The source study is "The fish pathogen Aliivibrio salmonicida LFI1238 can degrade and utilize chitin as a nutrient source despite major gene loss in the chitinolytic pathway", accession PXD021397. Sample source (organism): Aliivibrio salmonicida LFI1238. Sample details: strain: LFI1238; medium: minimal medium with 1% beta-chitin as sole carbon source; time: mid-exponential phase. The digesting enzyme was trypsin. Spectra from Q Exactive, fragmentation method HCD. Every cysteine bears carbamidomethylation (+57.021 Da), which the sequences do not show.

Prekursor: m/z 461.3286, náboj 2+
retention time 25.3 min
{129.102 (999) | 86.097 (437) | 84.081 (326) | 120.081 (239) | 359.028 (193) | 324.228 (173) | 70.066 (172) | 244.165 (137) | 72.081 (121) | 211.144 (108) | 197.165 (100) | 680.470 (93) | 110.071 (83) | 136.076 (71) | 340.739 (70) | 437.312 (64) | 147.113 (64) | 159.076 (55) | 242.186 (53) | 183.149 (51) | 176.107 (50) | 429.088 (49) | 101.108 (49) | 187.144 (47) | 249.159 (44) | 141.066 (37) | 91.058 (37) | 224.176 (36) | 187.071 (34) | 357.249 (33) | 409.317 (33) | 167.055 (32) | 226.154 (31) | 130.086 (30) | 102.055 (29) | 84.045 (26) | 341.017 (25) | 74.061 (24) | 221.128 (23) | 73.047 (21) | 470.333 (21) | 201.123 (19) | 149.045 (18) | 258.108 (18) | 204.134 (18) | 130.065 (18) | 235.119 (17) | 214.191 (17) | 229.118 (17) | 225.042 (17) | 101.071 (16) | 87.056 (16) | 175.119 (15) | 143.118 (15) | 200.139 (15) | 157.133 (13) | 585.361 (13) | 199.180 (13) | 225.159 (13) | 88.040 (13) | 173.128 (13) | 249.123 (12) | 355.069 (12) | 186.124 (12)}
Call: KIPLILPK (99%)
Calculated mass: 920.6423 Da
Matched intensity: 60%
Bonds covered: 5 of 7
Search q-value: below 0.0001
Protein match: Aspartate carbamoyltransferase regulatory chain (pyrI, B6EMC2)
Protein positions: 94-101
Peak identities: 70.07 immonium P; 84.08 immonium K-NH3; 86.10 immonium L/I; 101.11 a1; 129.10 y1-H2O; 130.09 y1-NH3; 147.11 y1; 214.19 a2; 224.18 b2-H2O; 225.16 b2-NH3; 226.15 y2-H2O; 242.19 b2; 244.17 y2; 324.23 internal IPL; 340.74 y6 2+; 357.25 y3; 437.31 internal IPLI; 470.33 y4; 680.47 y6